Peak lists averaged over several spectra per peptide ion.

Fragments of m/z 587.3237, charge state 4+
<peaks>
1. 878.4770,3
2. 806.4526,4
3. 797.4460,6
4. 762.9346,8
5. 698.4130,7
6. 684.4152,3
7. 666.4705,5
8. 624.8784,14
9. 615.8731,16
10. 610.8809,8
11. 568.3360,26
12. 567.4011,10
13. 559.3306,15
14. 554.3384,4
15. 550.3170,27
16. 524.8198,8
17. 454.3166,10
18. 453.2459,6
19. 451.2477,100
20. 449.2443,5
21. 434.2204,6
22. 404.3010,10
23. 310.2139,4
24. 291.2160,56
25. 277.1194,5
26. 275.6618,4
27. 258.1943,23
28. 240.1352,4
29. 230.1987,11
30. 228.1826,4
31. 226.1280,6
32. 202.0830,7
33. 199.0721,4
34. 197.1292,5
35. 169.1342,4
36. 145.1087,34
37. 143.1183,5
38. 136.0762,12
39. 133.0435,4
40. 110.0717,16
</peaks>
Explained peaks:
  110.0717 H immonium
  133.0435 C(cam) immonium
  145.1087 cleaved tag
  169.1342 PV-28 internal
  197.1292 PV internal
  202.0830 SN internal
  226.1280 y2(2+)
  230.1987 a1
  258.1943 b1
  275.6618 y3(2+)
  277.1194 FE internal
  291.2160 y1
  310.2139 PVL internal
  434.2204 y2-17
  451.2477 y2
  454.3166 b3
  524.8198 b9(2+)
  550.3170 y3
  559.3306 b10-18(2+)
  567.4011 b4
  568.3360 b10(2+)
  615.8731 b11-18(2+)
  624.8784 b11(2+)
  666.4705 b5
  698.4130 b12(2+)
  762.9346 b13(2+)
  797.4460 b14-18(2+)
  806.4526 b14(2+)
Peptide candidates:
- (itraq4)-LPVLVTSHGSIFESNAVC(cam)K(itraq4): very high
Formula: C99[13C]6H172N26[15N]2O30S
Calculated monoisotopic mass: 2345.2657 Da
Intensity explained: 87%
Backbone bonds with an ion: 13 of 18
Order not shown by the fragments: P2-V3, T6-G9, N15-A16

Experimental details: The origin of the sample is Plasmodium falciparum. Fragmentation: HCD.